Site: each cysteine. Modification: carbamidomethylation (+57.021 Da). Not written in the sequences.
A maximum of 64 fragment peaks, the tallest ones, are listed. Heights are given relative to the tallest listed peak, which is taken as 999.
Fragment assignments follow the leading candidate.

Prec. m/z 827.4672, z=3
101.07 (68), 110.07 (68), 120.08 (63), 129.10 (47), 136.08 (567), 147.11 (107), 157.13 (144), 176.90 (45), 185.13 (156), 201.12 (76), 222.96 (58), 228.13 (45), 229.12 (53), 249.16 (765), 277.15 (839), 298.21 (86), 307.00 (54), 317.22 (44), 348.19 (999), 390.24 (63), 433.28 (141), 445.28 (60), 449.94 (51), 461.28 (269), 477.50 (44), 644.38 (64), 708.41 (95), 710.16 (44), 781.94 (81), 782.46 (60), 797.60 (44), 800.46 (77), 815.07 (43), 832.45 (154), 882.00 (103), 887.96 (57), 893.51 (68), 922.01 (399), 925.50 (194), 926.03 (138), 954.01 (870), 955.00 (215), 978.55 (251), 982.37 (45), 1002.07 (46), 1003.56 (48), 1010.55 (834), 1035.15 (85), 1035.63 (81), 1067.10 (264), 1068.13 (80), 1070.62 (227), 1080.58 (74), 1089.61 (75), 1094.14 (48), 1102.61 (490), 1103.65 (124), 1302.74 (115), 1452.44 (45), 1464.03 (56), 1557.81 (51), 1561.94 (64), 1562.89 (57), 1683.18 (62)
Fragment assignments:
y1 +K	147.11
y3 +AV	317.22
y4 +Q	445.28
y15(2+)	832.45
y17(2+) +SV	925.50
y18(2+) +G	954.01
y19(2+) +L	1010.55
y20(2+) +I	1067.10
y21(2+) +A	1102.61
b2 +YL	277.15
b3 +A	348.19
b4 +I	461.28
y1-18	129.10
y18-64(2+)	922.01
y19-64(2+)	978.55
y21-64(2+)	1070.62
a2	249.16
a4	433.28
internal LA-28	157.13
internal LA	185.13
internal VT	201.12
internal LAI	298.21
immonium Q	101.07
immonium F	120.08
immonium Y	136.08
Ranking:
1. YLAILGSVTFLAGNRM(ox)LAQQAVK | 0.90
Modifications: oxidation on M16 | Theoretical neutral mass: 2479.3621 Da | Share of listed intensity explained: 75% | Backbone bonds with an ion: 9 of 22 | Protein's organism: Homo sapiens

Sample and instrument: Source organism: Homo sapiens. Cleavage enzyme: trypsin. Fragmentation: HCD.